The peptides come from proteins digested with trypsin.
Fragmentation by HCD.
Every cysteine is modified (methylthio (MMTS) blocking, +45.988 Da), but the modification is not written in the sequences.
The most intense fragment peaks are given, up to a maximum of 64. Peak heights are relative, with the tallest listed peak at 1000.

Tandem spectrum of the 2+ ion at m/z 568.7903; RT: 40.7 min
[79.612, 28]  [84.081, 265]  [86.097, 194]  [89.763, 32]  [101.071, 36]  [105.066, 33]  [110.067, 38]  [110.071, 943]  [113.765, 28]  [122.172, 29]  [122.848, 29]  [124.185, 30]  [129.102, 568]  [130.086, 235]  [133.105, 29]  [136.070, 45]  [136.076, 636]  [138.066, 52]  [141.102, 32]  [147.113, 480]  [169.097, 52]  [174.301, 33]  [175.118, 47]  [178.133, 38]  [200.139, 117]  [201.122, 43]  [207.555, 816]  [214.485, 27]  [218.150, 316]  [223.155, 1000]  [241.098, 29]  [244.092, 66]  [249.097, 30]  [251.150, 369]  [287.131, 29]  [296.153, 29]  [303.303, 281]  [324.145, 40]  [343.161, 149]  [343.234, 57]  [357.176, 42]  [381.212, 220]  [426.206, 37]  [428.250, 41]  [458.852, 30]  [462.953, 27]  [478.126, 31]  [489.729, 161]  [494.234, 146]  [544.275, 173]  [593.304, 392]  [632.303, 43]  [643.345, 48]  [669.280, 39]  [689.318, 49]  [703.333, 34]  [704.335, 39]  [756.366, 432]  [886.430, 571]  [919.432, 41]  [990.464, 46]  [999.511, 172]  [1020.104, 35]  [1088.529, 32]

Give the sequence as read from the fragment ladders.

The precursor sits at m/z 568.7903 with charge 2+, so the neutral mass is 1135.566 Da.

From the C-terminus, the y series, with water plus one proton (19.018) as its origin:
y1 147.113: +128.095 = K
y2 218.150: +71.037 = A
y3 381.212: +163.062 = Y
y4 544.275: +163.063 = Y
y5 643.345: +99.070 = V
y7 886.430: +243.085 = a mass that would fit D + Q, or E + N, or G + W
y8 999.511: +113.081 = L/I
From the final y ion to the full peptide (MH+): 137.06 = H

The b ions, taken from the N-terminus, build up from a proton (1.007):
b2 251.150: +250.143 = a mass that would fit H + L/I
b4 494.234: +243.084 = a mass that would fit D + Q, or E + N, or G + W
b5 593.304: +99.070 = V
b6 756.366: +163.062 = Y
b7 919.432: +163.066 = Y
b8 990.464: +71.032 = A
Beyond the last b ion, up to the whole peptide (MH+, less water): 128.10 = K

These singly charged ions give only part of the sequence: HL<243.084>VYYAK. L is written for L/I.

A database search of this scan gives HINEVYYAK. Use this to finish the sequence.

NE weighs 243.086, for the gap of 243.084.
Total: 1135.566 Da calculated, 1135.566 Da from the precursor.

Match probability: 0.99
Annotation:
- K-NH3 immonium, 84.081
- L/I immonium, 86.097
- H immonium, 110.071
- y1-H2O, 129.102
- y1-NH3, 130.086
- Y immonium, 136.076
- y1, 147.113
- y2-H2O, 200.139
- y2-NH3, 201.122
- y2, 218.150
- a2, 223.155
- int NE, 244.092
- b2, 251.150
- int NEV, 343.161
- int INE, 357.176
- y3, 381.212
- b4, 494.234
- y4, 544.275
- b5, 593.304
- y5, 643.345
- b6, 756.366
- y7, 886.430
- b7, 919.432
- b8, 990.464
- y8, 999.511